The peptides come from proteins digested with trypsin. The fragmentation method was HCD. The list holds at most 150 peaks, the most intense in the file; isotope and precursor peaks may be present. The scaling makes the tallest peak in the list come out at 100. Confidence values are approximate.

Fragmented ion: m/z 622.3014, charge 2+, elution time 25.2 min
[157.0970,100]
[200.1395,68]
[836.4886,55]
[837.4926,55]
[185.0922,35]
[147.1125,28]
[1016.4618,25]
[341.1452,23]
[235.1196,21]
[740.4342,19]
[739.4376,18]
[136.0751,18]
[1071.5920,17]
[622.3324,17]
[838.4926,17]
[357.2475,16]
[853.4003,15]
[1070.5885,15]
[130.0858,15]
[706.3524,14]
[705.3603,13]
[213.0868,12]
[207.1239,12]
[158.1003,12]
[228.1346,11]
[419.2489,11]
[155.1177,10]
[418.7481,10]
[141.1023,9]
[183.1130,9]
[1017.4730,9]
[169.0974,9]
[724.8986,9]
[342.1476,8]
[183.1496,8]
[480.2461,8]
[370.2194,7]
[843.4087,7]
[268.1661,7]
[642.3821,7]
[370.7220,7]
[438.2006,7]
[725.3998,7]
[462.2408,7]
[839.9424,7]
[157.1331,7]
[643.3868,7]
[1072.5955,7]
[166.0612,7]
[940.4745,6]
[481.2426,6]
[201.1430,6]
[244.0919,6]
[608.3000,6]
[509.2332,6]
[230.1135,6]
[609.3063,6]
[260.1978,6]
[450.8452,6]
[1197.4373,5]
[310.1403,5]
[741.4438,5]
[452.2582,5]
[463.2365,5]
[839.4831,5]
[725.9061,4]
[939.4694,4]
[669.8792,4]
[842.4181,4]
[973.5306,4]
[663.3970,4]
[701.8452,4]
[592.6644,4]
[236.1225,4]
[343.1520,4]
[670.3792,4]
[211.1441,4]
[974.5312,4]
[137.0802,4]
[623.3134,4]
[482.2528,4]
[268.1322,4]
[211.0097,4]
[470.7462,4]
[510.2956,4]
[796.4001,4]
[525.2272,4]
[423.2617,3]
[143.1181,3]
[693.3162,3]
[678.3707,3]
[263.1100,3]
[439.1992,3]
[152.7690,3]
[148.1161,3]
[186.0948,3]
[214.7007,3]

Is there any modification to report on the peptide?
Modifications to report: none.

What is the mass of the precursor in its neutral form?
The m/z less the proton mass (1.00728), all multiplied by 2, is 1242.588 Da.

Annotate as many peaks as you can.
147.11  y1 +K
260.20  y2 +L
423.26  y3 +Y
510.30  y4 +S
796.40  y7 +NGD
853.40  y8 +G
1016.46  y9 +Y
228.13  b2 +NI
130.09  y1-NH3
608.30  y5-NH3
200.14  a2
136.08  immonium Y
137.08  immonium Y isotope
148.12  y1 isotope
201.14  a2 isotope
1017.47  y9 isotope

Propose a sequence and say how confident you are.
NIYGNGDSYLK (prob. 99%)
Another precursor seems to contribute: SPPDQPAVPHPPPSTPIK (3+, m/z 621.33): b2 185.09, y3 357.25, b5 525.23, y6 642.38, b7 693.32, y7 739.44, y8 836.49